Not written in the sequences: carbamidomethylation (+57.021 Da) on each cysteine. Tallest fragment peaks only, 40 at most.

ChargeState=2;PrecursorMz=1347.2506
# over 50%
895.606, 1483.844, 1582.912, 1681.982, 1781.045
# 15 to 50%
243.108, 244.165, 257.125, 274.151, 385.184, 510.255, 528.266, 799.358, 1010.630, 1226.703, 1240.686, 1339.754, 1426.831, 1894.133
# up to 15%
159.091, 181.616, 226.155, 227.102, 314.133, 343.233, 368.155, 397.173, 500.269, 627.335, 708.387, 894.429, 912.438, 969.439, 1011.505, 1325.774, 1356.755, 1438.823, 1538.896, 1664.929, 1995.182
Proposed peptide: AANQPESTIVVVGTVTDDARLLVVPK at M+1
Assignment confidence: very high
Other possibilities: none close
Mods: none; Formula: C118H202N32O39; Monoisotopic mass: 2691.4807 Da; Protein match: Large ribosomal subunit protein eL18 (RpL18, Q9VS34); Location: 72-97; Neutral mass: 2692.487 Da (M+1 peak); Stretches of unproven order: A1-N3, P5-S7, T16-D17, A19-V23, P25-K26
Matched peaks:
226.155 → y(2)-H2O
227.102 → internal PE
243.108 → internal NQ
244.165 → y(2)
257.125 → b(3)
314.133 → internal PES
343.233 → y(3)
368.155 → b(4)-NH3
385.184 → b(4)
528.266 → internal PESTI
627.335 → internal PESTIV
799.358 → b(8)
894.429 → b(9)-H2O
895.606 → y(8)
912.438 → b(9)
1010.630 → y(9)
1011.505 → b(10)
1226.703 → y(11)
1325.774 → y(12)
1426.831 → y(13)
1483.844 → y(14)
1582.912 → y(15)
1681.982 → y(16)
1781.045 → y(17)
1894.133 → y(18)
1995.182 → y(19)

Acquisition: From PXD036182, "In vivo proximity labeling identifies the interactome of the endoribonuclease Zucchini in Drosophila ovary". Taxon: Drosophila melanogaster. The sample: material: ovary; genotype: transgenic Zucchini-TurboID; treatment: bait: Zucchini-TurboID; extract: streptavidin-enriched biotinylated peptides. Enzymatic digestion was performed using trypsin. Instrument and fragmentation method: Orbitrap Eclipse, HCD.